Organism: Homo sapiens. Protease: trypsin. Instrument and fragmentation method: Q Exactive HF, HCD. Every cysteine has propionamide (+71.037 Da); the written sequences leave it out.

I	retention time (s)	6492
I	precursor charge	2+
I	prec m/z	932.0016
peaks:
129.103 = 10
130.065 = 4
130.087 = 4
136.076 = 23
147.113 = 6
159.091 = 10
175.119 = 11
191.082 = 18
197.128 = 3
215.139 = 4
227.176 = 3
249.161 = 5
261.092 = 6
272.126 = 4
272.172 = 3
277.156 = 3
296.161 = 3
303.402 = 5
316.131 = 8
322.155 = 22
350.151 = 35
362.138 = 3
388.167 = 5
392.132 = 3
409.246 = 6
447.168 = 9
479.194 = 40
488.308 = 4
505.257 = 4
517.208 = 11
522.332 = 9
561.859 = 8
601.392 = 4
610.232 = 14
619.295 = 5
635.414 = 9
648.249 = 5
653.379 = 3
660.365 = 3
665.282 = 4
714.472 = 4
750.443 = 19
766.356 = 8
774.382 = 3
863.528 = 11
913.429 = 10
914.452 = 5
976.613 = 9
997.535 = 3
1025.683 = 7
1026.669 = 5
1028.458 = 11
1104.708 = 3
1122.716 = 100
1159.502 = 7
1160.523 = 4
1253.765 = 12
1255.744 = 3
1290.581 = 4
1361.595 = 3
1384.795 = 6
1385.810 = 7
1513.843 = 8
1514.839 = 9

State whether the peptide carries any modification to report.
None.

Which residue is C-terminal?
K = lysine.

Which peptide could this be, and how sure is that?
* YWEMMPPTILIDLLK [0.99]

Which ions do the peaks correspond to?
129.103 y1-H2O, 130.087 y1-NH3, 136.076 imm Y, 147.113 y1, 159.091 imm W, 197.128 internal TI-H2O, 215.139 internal TI, 227.176 internal IL, 261.092 internal EM, 296.161 internal PPT, 316.131 internal WE, 322.155 a2, 350.151 b2, 392.132 internal EMM, 409.246 internal PPTI, 447.168 internal WEM, 479.194 b3, 488.308 y4, 522.332 internal PPTIL, 561.859 y10^2+, 601.392 y5, 610.232 b4, 635.414 internal PPTILI, 714.472 y6, 1104.708 y10-H2O, 1122.716 y10, 1253.765 y11, 1384.795 y12, 1385.810 y12 iso1, 1513.843 y13, 1514.839 y13 iso1

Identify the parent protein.
Condensin-2 complex subunit G2 (NCAPG2, Q86XI2), residues 407 to 421.

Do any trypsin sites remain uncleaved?
No, none.